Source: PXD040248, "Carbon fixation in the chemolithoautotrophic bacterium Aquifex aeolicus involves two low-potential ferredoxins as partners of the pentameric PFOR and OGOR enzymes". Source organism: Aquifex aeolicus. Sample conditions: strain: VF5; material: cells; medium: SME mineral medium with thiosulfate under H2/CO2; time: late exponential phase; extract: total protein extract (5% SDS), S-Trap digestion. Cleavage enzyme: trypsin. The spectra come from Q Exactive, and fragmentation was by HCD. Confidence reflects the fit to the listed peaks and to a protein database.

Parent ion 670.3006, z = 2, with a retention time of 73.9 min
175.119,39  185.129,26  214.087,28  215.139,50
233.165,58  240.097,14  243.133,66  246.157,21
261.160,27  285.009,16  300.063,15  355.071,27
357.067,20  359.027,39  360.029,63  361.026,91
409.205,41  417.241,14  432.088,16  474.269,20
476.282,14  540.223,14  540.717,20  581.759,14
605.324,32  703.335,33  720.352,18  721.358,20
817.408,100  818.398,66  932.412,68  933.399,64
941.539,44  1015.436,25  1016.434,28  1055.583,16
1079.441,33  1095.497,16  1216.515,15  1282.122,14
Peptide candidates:
1. LFM(ox)NDNDEVAR (secure, 99%)
Molecular formula: C55H86N16O21S
Calculated mass: 1338.5874 Da
Error: -0.6 ppm
Intensity explained: 23%
Cleavages seen: 6 of 10
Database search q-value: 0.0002
Protein's organism: Aquifex aeolicus
Assignments:
175.119,39 [y1]  185.129,26 [n/a]  214.087,28 [n/a]  215.139,50 [n/a]
233.165,58 [a2]  240.097,14 [n/a]  243.133,66 [n/a]  246.157,21 [y2]
261.160,27 [b2]  285.009,16 [n/a]  300.063,15 [n/a]  355.071,27 [n/a]
357.067,20 [n/a]  359.027,39 [n/a]  360.029,63 [n/a]  361.026,91 [n/a]
409.205,41 [n/a]  417.241,14 [n/a]  432.088,16 [n/a]  474.269,20 [y4]
476.282,14 [n/a]  540.223,14 [y9 2+]  540.717,20 [n/a]  581.759,14 [n/a]
605.324,32 [n/a]  703.335,33 [y6]  720.352,18 [n/a]  721.358,20 [n/a]
817.408,100 [n/a]  818.398,66 [n/a]  932.412,68 [y8]  933.399,64 [n/a]
941.539,44 [n/a]  1015.436,25 [n/a]  1016.434,28 [n/a]  1055.583,16 [n/a]
1079.441,33 [y9]  1095.497,16 [n/a]  1216.515,15 [n/a]  1282.122,14 [n/a]